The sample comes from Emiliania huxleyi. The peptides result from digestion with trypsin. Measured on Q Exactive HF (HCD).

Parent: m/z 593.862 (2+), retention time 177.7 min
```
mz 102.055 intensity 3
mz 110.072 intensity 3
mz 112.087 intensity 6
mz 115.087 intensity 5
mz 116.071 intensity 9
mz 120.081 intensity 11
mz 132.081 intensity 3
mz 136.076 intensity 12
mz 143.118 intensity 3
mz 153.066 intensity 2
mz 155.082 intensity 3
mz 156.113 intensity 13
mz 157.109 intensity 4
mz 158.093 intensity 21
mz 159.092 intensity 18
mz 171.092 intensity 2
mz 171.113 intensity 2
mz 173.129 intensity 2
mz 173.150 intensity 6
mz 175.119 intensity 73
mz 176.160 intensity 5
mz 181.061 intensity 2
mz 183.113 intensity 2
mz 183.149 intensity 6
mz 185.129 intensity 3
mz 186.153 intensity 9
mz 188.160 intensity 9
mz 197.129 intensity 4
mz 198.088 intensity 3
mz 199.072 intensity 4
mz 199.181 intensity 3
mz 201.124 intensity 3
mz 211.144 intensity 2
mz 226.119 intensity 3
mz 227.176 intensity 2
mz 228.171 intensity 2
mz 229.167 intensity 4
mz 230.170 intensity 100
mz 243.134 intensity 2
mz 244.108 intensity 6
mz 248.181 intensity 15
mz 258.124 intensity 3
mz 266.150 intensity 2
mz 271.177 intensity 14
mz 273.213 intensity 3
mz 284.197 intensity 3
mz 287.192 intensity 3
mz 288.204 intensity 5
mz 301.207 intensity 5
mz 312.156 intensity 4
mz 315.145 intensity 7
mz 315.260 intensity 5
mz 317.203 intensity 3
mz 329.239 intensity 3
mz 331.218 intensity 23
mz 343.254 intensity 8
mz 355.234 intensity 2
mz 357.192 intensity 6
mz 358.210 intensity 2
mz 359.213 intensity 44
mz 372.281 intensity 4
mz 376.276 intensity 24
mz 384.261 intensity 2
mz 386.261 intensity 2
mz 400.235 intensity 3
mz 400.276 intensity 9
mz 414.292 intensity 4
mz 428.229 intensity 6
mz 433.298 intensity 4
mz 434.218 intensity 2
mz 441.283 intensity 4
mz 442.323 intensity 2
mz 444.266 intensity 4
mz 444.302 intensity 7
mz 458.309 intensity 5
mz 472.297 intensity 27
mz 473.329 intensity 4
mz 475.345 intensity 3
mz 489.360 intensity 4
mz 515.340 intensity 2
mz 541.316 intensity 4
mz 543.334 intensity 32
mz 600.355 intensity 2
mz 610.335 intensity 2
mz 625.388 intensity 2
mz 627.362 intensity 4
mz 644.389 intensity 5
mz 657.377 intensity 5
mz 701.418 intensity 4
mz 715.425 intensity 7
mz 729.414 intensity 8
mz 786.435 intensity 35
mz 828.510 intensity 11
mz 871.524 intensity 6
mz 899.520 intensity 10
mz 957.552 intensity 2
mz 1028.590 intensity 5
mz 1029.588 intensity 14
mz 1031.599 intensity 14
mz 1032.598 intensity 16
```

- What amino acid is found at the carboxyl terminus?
  The residue is arginine (R).

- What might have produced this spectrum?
  [+229.1629]-EIAWGLLR 99%

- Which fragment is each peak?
  230.170 tag ion; 175.119 y1; 359.213 b1; 786.435 b5; 543.334 b3; 472.297 b2; 331.218 a1; 158.093 y1-NH3; 159.092 imm. W; 271.177 y2-NH3; 828.510 y7; 899.520 b6; 729.414 b4; 315.145 int. AWG; 444.302 a2; 715.425 y6; 871.524 a6; 244.108 int. WG; 428.229 int. IAWG; 357.192 int. WGL; 112.087 imm. R-NH3; 644.389 y5; 288.204 y2; 458.309 y4; 441.283 y4-NH3; 701.418 a4; 157.109 y1-H2O; 627.362 y5-NH3; 258.124 int. AW; 284.197 int. GLL; 143.118 int. GL-CO; 102.055 imm. E; 199.181 int. LL-CO; 185.129 int. IA; 227.176 int. LL; 384.261 y3-NH3; 171.113 int. GL; 515.340 a3

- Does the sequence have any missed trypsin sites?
  The peptide contains none.

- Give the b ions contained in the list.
  b1, b2, b3, b4, b5 and b6.

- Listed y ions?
  y1, y2, y4, y5, y6 and y7.

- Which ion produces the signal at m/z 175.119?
  m/z 175.119 represents y1, namely the last residue (R), charge 1+.